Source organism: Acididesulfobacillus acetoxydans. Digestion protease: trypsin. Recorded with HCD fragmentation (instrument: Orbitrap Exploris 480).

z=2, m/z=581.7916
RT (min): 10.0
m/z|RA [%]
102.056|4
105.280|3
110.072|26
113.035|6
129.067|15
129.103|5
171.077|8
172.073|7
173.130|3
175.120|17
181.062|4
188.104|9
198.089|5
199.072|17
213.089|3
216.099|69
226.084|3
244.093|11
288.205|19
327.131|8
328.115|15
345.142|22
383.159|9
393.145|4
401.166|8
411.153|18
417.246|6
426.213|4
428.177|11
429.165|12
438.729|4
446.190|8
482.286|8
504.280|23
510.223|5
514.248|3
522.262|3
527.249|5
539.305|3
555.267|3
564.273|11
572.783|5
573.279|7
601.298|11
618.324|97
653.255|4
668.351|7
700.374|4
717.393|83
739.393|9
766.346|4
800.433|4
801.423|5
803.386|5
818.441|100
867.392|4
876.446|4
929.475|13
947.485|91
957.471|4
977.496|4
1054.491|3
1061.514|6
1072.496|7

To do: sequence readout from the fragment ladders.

The precursor ion (m/z 581.7916, charge 2+) has a neutral mass of 1161.569 Da.

The y series is read from the C-terminus and starts from water plus a proton (19.018):
y1 175.120: +156.102 = R
y2 288.205: +113.085 = L/I
y3 417.246: +129.041 = E
y4 504.280: +87.034 = S
y5 618.324: +114.044 = N
y6 717.393: +99.069 = V
y7 818.441: +101.048 = T
y8 947.485: +129.044 = E
Step from the last y ion to MH+: 215.09 = a gap that may be N + T, or Q + S (this step gives no order)

The b ladder begins at 1.007 (a proton) and is read from the N-terminus:
b2 216.099: +215.092 = a gap that may be N + T, or Q + S (this step gives no order)
b3 345.142: +129.043 = E
b4 446.190: +101.048 = T

Reading, N- to C-terminus: <215.092>ETVNSELR (unresolved stretches are given as masses). L = Leu or Ile.

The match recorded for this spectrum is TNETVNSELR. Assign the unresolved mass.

The gap of 215.092 is TN, calculated 215.091.
Peptide mass: 1161.563 Da (calculated).

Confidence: 99%
Peak identities: 175.12 [y1]; 288.21 [y2]; 417.25 [y3]; 504.28 [y4]; 618.32 [y5]; 717.39 [y6]; 818.44 [y7]; 947.49 [y8]; 216.10 [b2]; 345.14 [b3]; 446.19 [b4]; 601.30 [y5-NH3]; 800.43 [y7-H2O]; 929.48 [y8-H2O]; 522.26 [y9-H2O++]; 198.09 [b2-H2O]; 199.07 [b2-NH3]; 327.13 [b3-H2O]; 328.12 [b3-NH3]; 428.18 [b4-H2O]; 429.17 [b4-NH3]; 527.25 [b5-H2O]; 188.10 [a2]; 572.78 [prec-H2O++]; 573.28 [prec-NH3++]; 226.08 [int NE-H2O]; 244.09 [int NE]; 102.06 [immonium E]